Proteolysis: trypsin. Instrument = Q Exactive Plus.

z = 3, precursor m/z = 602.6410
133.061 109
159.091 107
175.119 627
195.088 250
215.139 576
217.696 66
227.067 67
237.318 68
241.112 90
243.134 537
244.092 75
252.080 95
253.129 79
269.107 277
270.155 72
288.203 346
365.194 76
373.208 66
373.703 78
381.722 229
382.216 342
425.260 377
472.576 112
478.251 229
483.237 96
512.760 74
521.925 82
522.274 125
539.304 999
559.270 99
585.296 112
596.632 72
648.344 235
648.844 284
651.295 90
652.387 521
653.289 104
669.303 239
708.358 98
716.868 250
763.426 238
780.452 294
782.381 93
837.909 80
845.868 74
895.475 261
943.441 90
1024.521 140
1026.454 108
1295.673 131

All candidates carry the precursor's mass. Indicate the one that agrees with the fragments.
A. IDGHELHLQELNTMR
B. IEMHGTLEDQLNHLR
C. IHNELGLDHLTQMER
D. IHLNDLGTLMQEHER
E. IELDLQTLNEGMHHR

IEMHGTLEDQLNHLR, candidate B. Matches among the b and y ions: 2 for A, 17 for B, 2 for C, 2 for D and 3 for E.

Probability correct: 0.90
Ion assignments: 175.119 -> y1; 195.088 -> internal-HG; 215.139 -> a2; 241.112 -> internal-MH-CO; 243.134 -> b2; 244.092 -> internal-DQ; 269.107 -> internal-MH; 270.155 -> y4++; 288.203 -> y2; 365.194 -> internal-LNH; 382.216 -> y6-NH3++; 425.260 -> y3; 478.251 -> y12+++; 512.760 -> y8++; 521.925 -> y13+++; 522.274 -> y4-NH3; 539.304 -> y4; 596.632 -> prec-H2O+++; 648.344 -> y11++; 648.844 -> y11++ 13C; 651.295 -> b6-H2O; 652.387 -> y5; 669.303 -> b6; 708.358 -> y12-NH3++; 716.868 -> y12++; 763.426 -> y6-NH3; 780.452 -> y6; 782.381 -> b7; 837.909 -> y14-H2O++; 895.475 -> y7; 1024.521 -> y8; 1026.454 -> b9; 1295.673 -> y11